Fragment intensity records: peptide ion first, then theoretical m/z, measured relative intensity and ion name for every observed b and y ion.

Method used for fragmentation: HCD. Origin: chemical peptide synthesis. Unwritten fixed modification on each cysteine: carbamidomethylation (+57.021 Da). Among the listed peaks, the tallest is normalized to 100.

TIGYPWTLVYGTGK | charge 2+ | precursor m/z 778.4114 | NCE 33
<pre>
147.113(10) <y_1>
204.134(6) <y_2>
215.139(64) <b_2>
272.160(74) <b_3>
305.182(7) <y_3>
362.203(13) <y_4>
435.224(6) <b_4>
525.267(35) <y_5>
561.303(31) <y_10^2+>
624.335(20) <y_6>
642.835(4) <y_11^2+>
718.356(4) <b_6>
737.419(13) <y_7>
838.467(26) <y_8>
1024.546(13) <y_9>
1031.556(3) <b_9>
1121.599(100) <y_10>
1284.662(2) <y_11>
1341.684(29) <y_12>
</pre>

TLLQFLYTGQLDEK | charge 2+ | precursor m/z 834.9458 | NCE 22
<pre>
147.113(5) <y_1>
215.139(45) <b_2>
276.155(9) <y_2>
328.223(24) <b_3>
391.182(16) <y_3>
456.282(28) <b_4>
504.266(12) <y_4>
603.350(31) <b_5>
607.309(1) <y_10^2+>
632.325(7) <y_5>
671.338(24) <y_11^2+>
689.346(40) <y_6>
716.434(32) <b_6>
727.880(50) <y_12^2+>
784.422(2) <y_13^2+>
790.394(51) <y_7>
879.497(14) <b_7>
953.457(100) <y_8>
980.545(11) <b_8>
1037.567(2) <b_9>
1066.542(65) <y_9>
1165.625(7) <b_10>
1213.610(79) <y_10>
1278.709(7) <b_11>
1341.668(32) <y_11>
1393.736(4) <b_12>
1454.753(15) <y_12>
1522.779(3) <b_13>
</pre>

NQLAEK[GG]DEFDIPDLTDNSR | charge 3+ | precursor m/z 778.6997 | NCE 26
<pre>
175.119(1) <y_1>
243.109(20) <b_2>
356.193(10) <b_3>
376.194(4) <y_3>
427.230(5) <b_4>
459.220(53) <y_8^2+>
491.221(4) <y_4>
515.762(4) <y_9^2+>
521.744(1) <b_8^2+>
556.273(3) <b_5>
592.269(9) <y_5>
652.791(14) <b_10^2+>
705.353(11) <y_6>
709.333(3) <b_11^2+>
798.410(2) <b_6>
820.380(10) <y_7>
889.913(2) <y_14^2+>
913.437(1) <b_7>
917.432(100) <y_8>
954.435(2) <y_15^2+>
989.953(5) <y_16^2+>
1030.516(5) <y_9>
1042.480(2) <b_8>
1046.495(8) <y_17^2+>
1145.543(4) <y_10>
1189.548(1) <b_9>
1292.612(2) <y_11>
1304.575(10) <b_10>
1417.659(9) <b_11>
</pre>

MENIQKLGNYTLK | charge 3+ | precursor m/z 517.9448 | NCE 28
<pre>
147.113(8) <y_1>
260.197(6) <y_2>
261.090(51) <b_2>
361.245(8) <y_3>
372.689(6) <b_6^2+>
404.732(3) <y_7^2+>
429.231(2) <b_7^2+>
468.779(1) <y_8^2+>
524.308(12) <y_4>
589.351(7) <y_10^2+>
638.351(14) <y_5>
646.372(35) <y_11^2+>
695.372(100) <y_6>
710.893(15) <y_12^2+>
744.371(9) <b_6>
808.456(30) <y_7>
857.455(2) <b_7>
936.551(1) <y_8>
</pre>

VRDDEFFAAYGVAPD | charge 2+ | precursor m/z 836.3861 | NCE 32
<pre>
231.098(100) <y_2>
302.135(17) <y_3>
371.204(1) <b_3>
455.209(3) <b_7^2+>
486.231(4) <b_4>
490.727(9) <b_8^2+>
526.246(5) <b_9^2+>
615.273(3) <b_5>
636.288(2) <b_11^2+>
762.342(4) <b_6>
909.410(6) <b_7>
910.430(1) <y_9>
980.447(9) <b_8>
1051.484(21) <b_9>
1186.542(3) <y_11>
1214.548(5) <b_10>
1271.569(24) <b_11>
1370.638(13) <b_12>
1441.675(21) <b_13>
</pre>

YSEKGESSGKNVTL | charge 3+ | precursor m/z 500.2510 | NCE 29
<pre>
132.102(100) <y_1>
233.150(60) <y_2>
251.103(27) <b_2>
332.218(2) <y_3>
347.656(7) <b_6^2+>
359.708(2) <y_7^2+>
380.145(4) <b_3>
391.172(7) <b_7^2+>
434.688(2) <b_8^2+>
508.240(5) <b_4>
527.246(13) <b_10^2+>
560.304(13) <y_11^2+>
565.262(4) <b_5>
584.267(27) <b_11^2+>
624.825(23) <y_12^2+>
631.377(17) <y_6>
633.802(52) <b_12^2+>
668.341(76) <y_13^2+>
684.326(32) <b_13^2+>
694.304(18) <b_6>
718.409(12) <y_7>
781.336(10) <b_7>
805.441(7) <y_8>
868.368(5) <b_8>
925.390(5) <b_9>
991.505(7) <y_10>
1053.485(6) <b_10>
</pre>

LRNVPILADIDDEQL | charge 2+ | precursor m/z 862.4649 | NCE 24
<pre>
132.102(3) <y_1>
260.160(49) <y_2>
270.192(6) <b_2>
384.235(6) <b_3>
389.203(8) <y_3>
403.766(2) <b_7^2+>
439.285(3) <b_8^2+>
483.304(100) <b_4>
496.798(13) <b_9^2+>
504.230(6) <y_4>
553.340(8) <b_10^2+>
580.357(4) <b_5>
610.854(6) <b_11^2+>
619.257(12) <y_5>
668.367(23) <b_12^2+>
693.441(71) <b_6>
732.341(11) <y_6>
732.888(38) <b_13^2+>
796.918(66) <b_14^2+>
805.923(3) <y_14^2+>
806.525(75) <b_7>
847.368(13) <y_7>
877.562(79) <b_8>
918.405(16) <y_8>
992.589(44) <b_9>
1031.489(19) <y_9>
1105.673(47) <b_10>
1220.700(27) <b_11>
1241.626(34) <y_11>
1335.727(26) <b_12>
1454.737(1) <y_13>
1464.769(56) <b_13>
1592.828(2) <b_14>
</pre>

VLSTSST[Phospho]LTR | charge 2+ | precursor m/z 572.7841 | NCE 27
<pre>
175.119(3) <y_1>
213.160(49) <b_2>
300.192(9) <b_3>
423.192(1) <y_7^2+>
466.708(3) <y_8^2+>
523.250(5) <y_9^2+>
570.265(3) <y_4>
657.297(10) <y_5>
744.329(20) <y_6>
845.376(17) <y_7>
932.408(100) <y_8>
1045.493(7) <y_9>
</pre>

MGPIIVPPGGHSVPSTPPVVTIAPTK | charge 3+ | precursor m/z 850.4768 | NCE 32
<pre>
147.113(3) <y_1>
189.069(3) <b_2>
248.160(3) <y_2>
286.122(21) <b_3>
345.213(35) <y_3>
399.206(19) <b_4>
416.250(17) <y_4>
463.289(1) <y_9^2+>
511.816(14) <y_10^2+>
512.290(18) <b_5>
529.334(4) <y_5>
611.359(9) <b_6>
630.382(7) <y_6>
654.382(1) <y_13^2+>
729.451(3) <y_7>
815.962(2) <y_16^2+>
844.473(3) <y_17^2+>
921.510(5) <y_19^2+>
925.572(4) <y_9>
970.036(100) <y_20^2+>
1011.048(2) <b_21^2+>
1019.570(16) <y_21^2+>
1022.624(15) <y_10>
1076.112(3) <y_22^2+>
1123.672(2) <y_11>
1210.704(4) <y_12>
1242.666(2) <b_13>
1307.757(31) <y_13>
1406.825(3) <y_14>
1493.857(3) <y_15>
1842.012(2) <y_19>
</pre>

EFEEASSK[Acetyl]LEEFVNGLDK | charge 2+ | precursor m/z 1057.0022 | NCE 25
<pre>
147.113(10) <y_1>
262.140(25) <y_2>
277.118(12) <b_2>
406.161(22) <b_3>
432.245(37) <y_4>
535.203(7) <b_4>
546.288(71) <y_5>
606.241(34) <b_5>
645.357(34) <y_6>
792.425(43) <y_7>
854.425(8) <y_15^2+>
918.947(9) <y_16^2+>
921.468(41) <y_8>
950.410(10) <b_8>
1050.510(100) <y_9>
1063.494(22) <b_9>
1163.594(89) <y_10>
1333.700(43) <y_11>
1420.732(42) <y_12>
1507.764(75) <y_13>
1578.801(27) <y_14>
</pre>